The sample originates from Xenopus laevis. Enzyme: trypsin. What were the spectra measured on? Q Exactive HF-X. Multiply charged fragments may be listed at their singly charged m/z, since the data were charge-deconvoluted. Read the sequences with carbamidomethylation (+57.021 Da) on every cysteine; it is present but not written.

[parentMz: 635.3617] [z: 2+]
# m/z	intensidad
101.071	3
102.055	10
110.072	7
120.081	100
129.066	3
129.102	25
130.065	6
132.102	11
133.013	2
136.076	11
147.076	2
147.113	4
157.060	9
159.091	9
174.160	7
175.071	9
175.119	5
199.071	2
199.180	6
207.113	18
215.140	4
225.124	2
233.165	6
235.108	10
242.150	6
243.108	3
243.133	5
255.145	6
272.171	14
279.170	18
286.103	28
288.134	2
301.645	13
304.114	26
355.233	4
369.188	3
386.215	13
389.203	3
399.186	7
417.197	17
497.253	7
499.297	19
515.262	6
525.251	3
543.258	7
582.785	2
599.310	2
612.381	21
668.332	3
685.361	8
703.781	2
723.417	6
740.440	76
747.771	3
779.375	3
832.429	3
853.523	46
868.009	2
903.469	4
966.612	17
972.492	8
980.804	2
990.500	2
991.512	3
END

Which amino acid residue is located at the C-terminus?
R, that is, arginine.

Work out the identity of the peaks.
m/z 175.119: y1 +R
m/z 272.171: y2 +P
m/z 386.215: y3 +N
m/z 499.297: y4 +I
m/z 612.381: y5 +L
m/z 740.440: y6 +Q
m/z 853.523: y7 +I
m/z 966.612: y8 +L
m/z 175.071: b2 +SS
m/z 304.114: b3 +E
m/z 417.197: b4 +L
m/z 255.145: y2-NH3
m/z 369.188: y3-NH3
m/z 723.417: y6-NH3
m/z 157.060: b2-H2O
m/z 286.103: b3-H2O
m/z 399.186: b4-H2O
m/z 147.076: a2
m/z 389.203: a4
m/z 215.140: internal-EL-CO
m/z 225.124: internal-EL-H2O
m/z 242.150: internal-IQ
m/z 243.133: internal-EL
m/z 355.233: internal-LIQ
m/z 101.071: imm(Q)
m/z 102.055: imm(E)

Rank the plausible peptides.
SSELIQLINPR
Conf.: 0.99
Also possible: none